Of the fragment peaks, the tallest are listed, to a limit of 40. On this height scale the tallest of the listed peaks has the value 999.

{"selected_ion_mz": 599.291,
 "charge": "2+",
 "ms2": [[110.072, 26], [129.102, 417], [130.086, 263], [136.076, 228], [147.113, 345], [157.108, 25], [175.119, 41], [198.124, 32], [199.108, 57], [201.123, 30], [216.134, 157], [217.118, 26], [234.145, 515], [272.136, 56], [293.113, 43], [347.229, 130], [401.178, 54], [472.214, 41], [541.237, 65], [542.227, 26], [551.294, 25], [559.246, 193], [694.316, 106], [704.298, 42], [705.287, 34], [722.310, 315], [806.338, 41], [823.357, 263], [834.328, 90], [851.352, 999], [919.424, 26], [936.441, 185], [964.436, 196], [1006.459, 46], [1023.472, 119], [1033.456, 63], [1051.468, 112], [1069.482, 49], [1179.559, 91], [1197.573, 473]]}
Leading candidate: RDEASYELSK (prob. 99%)
Explained intensity: 92%
Backbone bonds with an ion: 8 of 9
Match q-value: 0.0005
Precursor neutral mass: 1196.567 Da
Order not fixed by the main ion series: R1-D2
Fragment annotation:
851.352,b7
234.145,y2
1197.573,precursor
129.102,y1-H2O
147.113,y1
722.310,b6
823.357,a7
130.086,y1-NH3
136.076,Imm-Y
964.436,b8
559.246,b5
936.441,a8
216.134,y2-H2O
347.229,y3
1023.472,a9
1051.468,b9
694.316,a6
834.328,b7-NH3
541.237,b5-H2O
1033.456,b9-H2O
272.136,b2
401.178,b3
293.113,internal YE
704.298,b6-H2O
472.214,b4
705.287,b6-NH3
201.123,internal LS
217.118,y2-NH3

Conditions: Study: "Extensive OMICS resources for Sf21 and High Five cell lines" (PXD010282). The study's record names Spodoptera frugiperda and Trichoplusia ni. Sample conditions: strain: Sf21; material: cells; extract: tryptic peptides, high pH reversed-phase prefractionated; method: MaxQuant Andromeda peak list, HCD FTMS. The sample was digested using trypsin. Peaks come from MaxQuant's processed lists, in which most multiply charged fragments are given as 1+.